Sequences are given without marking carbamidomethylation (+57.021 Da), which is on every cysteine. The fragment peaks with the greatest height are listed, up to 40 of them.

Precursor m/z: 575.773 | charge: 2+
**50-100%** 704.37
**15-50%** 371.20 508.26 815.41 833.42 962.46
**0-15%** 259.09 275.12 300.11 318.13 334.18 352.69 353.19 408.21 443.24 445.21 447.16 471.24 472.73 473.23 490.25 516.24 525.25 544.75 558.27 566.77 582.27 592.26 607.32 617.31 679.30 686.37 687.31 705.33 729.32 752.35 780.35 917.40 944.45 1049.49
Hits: {"TSEEPVHHSK": 0.99}
PTMs: none | Formula: C48H75N15O18 | Calculated mass: 1149.5415 Da | Order not shown by the fragments: S9-K10
What each peak is: EE internal at 259.09, HH internal at 275.12, b3-H2O at 300.11, b3 at 318.13, PVH internal at 334.18, y6(2+) at 352.69, y3-H2O at 353.19, y3 at 371.20, y7-H2O(2+) at 408.21, b4 at 447.16, PVHH internal at 471.24, y8-H2O(2+) at 472.73, y8-H2O(2+)+i at 473.23, y4-H2O at 490.25, y4 at 508.26, y9-H2O(2+) at 516.24, y9(2+) at 525.25, PVHHS internal at 558.27, parent-H2O(2+) at 566.77, y5 at 607.32, y6-H2O at 686.37, y6 at 704.37, a7 at 752.35, b7 at 780.35, y7-H2O at 815.41, y7 at 833.42, b8 at 917.40, y8-H2O at 944.45, y8 at 962.46, y9 at 1049.49

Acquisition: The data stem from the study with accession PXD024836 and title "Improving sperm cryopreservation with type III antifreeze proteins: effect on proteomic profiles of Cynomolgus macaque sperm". The sample: organism: Macaca fascicularis; material: sperm. Proteins were digested with trypsin. Mass spectrometer: timsTOF Pro.